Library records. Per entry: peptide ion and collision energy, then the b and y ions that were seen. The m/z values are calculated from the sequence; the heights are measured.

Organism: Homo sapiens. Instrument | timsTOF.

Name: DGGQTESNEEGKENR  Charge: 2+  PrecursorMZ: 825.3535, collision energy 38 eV
BEGIN PEAKS
358.136:33 = b4
418.204:55 = y3
459.183:26 = b5
603.321:40 = y5
732.363:56 = y6
861.406:80 = y7
918.344:80 = b9
1062.481:100 = y9
1191.524:41 = y10
1292.571:34 = y11
END PEAKS

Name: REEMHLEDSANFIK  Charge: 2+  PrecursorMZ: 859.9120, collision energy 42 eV
BEGIN PEAKS
546.234:42 = b4
592.345:16 = y5
679.377:33 = y6
683.293:23 = b5
796.377:32 = b6
925.420:100 = b7
1040.447:40 = b8
1127.479:40 = b9
1304.630:20 = y11
1459.627:27 = b12
END PEAKS

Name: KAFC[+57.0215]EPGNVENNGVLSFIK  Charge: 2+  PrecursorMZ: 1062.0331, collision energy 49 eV
BEGIN PEAKS
260.197:87 = y2
407.265:49 = y3
507.238:100 = b4
607.381:82 = y5
636.281:50 = b5
763.471:12 = y7
790.355:38 = b7
904.398:76 = b8
1132.509:12 = b10
END PEAKS

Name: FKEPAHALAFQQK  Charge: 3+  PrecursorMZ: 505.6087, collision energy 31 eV
BEGIN PEAKS
405.213:16 = b3
471.761:79 = y8++
483.264:61 = b9++
507.280:80 = y9++
550.298:45 = y4
555.806:44 = y10++
556.798:82 = b10++
573.303:29 = b5
621.336:74 = y5
684.375:78 = y12++
710.362:18 = b6
734.420:36 = y6
781.399:21 = b7
805.457:25 = y7
894.483:38 = b8
942.516:63 = y8
1013.553:14 = y9
1110.605:55 = y10
1112.589:100 = b10
END PEAKS

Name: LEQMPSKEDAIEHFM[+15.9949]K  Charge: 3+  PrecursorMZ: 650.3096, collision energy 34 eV
BEGIN PEAKS
243.134:42 = b2
294.148:36 = y2
354.163:22 = y5++
371.193:62 = b3
441.217:17 = y3
446.223:22 = y7++
502.233:34 = b4
568.258:24 = y9++
578.276:37 = y4
632.306:50 = y10++
675.822:44 = y11++
686.327:40 = b12++
707.318:21 = y5
724.348:100 = y12++
754.856:38 = b13++
789.868:39 = y13++
814.413:25 = b7
820.402:14 = y6
853.897:32 = y14++
891.439:64 = y7
918.419:40 = y15++
1006.466:39 = y8
1058.482:12 = b9
1129.519:45 = b10
1135.509:15 = y9
1263.604:24 = y10
1371.646:12 = b12
1447.689:8 = y12
END PEAKS

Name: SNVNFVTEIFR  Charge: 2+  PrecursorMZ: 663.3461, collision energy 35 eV
BEGIN PEAKS
301.151:100 = b3
322.187:62 = y2
415.194:50 = b4
435.271:99 = y3
562.262:52 = b5
564.314:51 = y4
661.330:42 = b6
665.362:80 = y5
764.430:71 = y6
911.499:86 = y7
1025.542:86 = y8
1124.610:30 = y9
END PEAKS

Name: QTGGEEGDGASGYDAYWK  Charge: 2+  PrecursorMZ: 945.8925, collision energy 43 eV
BEGIN PEAKS
333.192:89 = y2
473.199:67 = b5
496.255:94 = y3
567.293:93 = y4
602.242:56 = b6
682.320:95 = y5
774.290:86 = b8
831.312:67 = b9
845.383:48 = y6
902.349:77 = b10
902.404:54 = y7
989.381:52 = b11
989.436:100 = y8
1060.473:11 = y9
1117.495:66 = y10
1232.522:38 = y11
1289.543:59 = y12
END PEAKS

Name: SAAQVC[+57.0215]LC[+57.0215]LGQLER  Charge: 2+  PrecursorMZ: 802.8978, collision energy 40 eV
BEGIN PEAKS
230.114:33 = b3
417.246:40 = y3
545.304:78 = y4
602.326:88 = y5
617.271:65 = b6
715.410:100 = y6
875.440:88 = y7
988.524:46 = y8
1148.555:48 = y9
1247.624:25 = y10
1375.682:64 = y11
END PEAKS